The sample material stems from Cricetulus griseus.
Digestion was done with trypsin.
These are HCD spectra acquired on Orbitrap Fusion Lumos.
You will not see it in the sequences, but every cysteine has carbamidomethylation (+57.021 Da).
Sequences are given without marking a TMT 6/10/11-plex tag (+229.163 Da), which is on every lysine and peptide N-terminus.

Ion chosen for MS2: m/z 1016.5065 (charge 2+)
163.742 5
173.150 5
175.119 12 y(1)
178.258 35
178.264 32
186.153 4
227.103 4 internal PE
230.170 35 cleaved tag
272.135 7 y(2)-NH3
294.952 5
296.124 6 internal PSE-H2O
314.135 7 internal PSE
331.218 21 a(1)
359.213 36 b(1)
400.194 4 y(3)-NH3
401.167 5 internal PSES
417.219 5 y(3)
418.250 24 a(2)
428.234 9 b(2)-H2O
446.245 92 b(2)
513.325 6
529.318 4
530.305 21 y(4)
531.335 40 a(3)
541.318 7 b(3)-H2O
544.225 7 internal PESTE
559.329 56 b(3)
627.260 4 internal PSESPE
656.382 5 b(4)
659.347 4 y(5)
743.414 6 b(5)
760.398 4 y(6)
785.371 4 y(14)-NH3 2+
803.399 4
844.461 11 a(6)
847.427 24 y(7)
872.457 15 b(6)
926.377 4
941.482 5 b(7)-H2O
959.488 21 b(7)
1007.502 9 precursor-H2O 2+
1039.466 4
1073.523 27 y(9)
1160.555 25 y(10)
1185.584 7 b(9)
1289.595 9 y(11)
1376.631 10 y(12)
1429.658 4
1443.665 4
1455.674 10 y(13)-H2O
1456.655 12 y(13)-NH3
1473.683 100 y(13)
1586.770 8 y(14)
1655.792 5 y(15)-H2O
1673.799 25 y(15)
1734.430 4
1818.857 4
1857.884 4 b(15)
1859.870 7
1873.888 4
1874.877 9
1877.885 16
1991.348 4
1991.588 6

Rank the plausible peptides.
ESLPSESPESTELQNR (confidence 99%)

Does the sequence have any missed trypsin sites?
The peptide contains none.

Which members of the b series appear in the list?
b1, b2, b3, b4, b5, b6, b7, b9 and b15.